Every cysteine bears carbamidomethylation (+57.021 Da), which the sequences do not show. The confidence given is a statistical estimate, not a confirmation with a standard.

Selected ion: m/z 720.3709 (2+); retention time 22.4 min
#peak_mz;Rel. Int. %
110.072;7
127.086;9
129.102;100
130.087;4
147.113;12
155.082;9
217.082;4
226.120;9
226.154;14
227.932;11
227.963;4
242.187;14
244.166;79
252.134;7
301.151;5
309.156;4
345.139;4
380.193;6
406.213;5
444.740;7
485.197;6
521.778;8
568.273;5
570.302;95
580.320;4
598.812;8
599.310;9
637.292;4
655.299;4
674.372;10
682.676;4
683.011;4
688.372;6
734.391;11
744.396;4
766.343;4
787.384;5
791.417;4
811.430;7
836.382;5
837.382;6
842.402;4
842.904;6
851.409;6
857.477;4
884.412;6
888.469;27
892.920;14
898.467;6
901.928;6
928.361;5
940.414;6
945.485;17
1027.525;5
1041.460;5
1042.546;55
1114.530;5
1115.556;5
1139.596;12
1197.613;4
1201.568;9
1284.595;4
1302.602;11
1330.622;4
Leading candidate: ATAGPPGPGPGPGPGPR (0.90)
Modifications: none | Monoisotopic mass: 1438.7317 Da | Error: -3.1 ppm | Intensity explained: 39% | Cleavages seen: 8 of 16 | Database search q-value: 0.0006 | Order not fixed by the main ion series: A1-A3, P10-G11, P12-R17
Peaks accounted for: b2-H2O 155.082 | b3-H2O 226.120 | GPP internal 252.134 | b4 301.151 | GPPG internal 309.156 | b5-H2O 380.193 | y10^2 444.740 | y12^2 521.778 | y13^2 570.302 | y6 580.320 | y14^2 598.812 | y14^2 M+1 599.310 | y8 734.391 | y9 791.417 | y10 888.469 | y11 945.485 | y12 1042.546 | y13 1139.596

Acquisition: Organisms in this study: Mus musculus and Heterocephalus glaber. Experimental condition: extract: in-gel tryptic digest. Protein cleavage by trypsin. Fragment spectra were generated by HCD and measured on Orbitrap Exploris 480.